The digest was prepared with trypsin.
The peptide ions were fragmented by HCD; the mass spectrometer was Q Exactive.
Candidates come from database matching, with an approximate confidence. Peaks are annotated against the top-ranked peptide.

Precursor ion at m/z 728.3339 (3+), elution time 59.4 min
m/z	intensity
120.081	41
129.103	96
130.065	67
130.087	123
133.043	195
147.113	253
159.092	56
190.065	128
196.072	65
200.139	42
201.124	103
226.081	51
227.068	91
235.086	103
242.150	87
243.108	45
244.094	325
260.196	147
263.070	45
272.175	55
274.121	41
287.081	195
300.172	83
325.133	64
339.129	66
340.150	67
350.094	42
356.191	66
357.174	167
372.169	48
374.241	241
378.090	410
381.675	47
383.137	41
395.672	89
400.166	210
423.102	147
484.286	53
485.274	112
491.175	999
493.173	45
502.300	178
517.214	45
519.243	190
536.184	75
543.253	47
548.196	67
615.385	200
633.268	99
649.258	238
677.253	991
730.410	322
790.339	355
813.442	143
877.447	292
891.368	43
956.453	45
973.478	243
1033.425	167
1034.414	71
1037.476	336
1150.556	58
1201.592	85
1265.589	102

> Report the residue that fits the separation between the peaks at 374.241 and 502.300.
A gap of 128.059 fits glutamine (Q), residue mass 128.059.

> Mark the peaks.
147.11 [y1], 260.20 [y2], 374.24 [y3], 502.30 [y4], 615.39 [y5], 730.41 [y6], 877.45 [y7], 1037.48 [y8], 519.24 [y8^2], 1150.56 [y9], 1265.59 [y10], 378.09 [b2], 491.18 [b3], 677.25 [b4], 790.34 [b5], 1033.43 [b7], 129.10 [y1-H2O], 130.09 [y1-NH3], 484.29 [y4-H2O], 485.27 [y4-NH3], 973.48 [y8-CH4SO], 1201.59 [y10-CH4SO], 190.07 [a1], 350.09 [a2], 649.26 [a4], 242.15 [int IQ], 243.11 [int QN], 244.09 [int QD], 263.07 [int M[Oxidation]D], 272.18 [int LW-CO], 274.12 [int C[Carbamidomethyl]L], 300.17 [int LW], 356.19 [int LQN], 357.17 [int IQD], 423.10 [int C[Carbamidomethyl]M[Oxidation]D], 536.18 [int DLC[Carbamidomethyl]M[Oxidation]], 543.25 [int WIQD], 133.04 [imm C(cam)], 159.09 [imm W]

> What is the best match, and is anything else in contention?
[Carbamidomethyl]-C[Carbamidomethyl]C[Carbamidomethyl]LWIQDLC[Carbamidomethyl]M[Oxidation]DLQNLK
Assignment confidence: highly likely
Could also be: none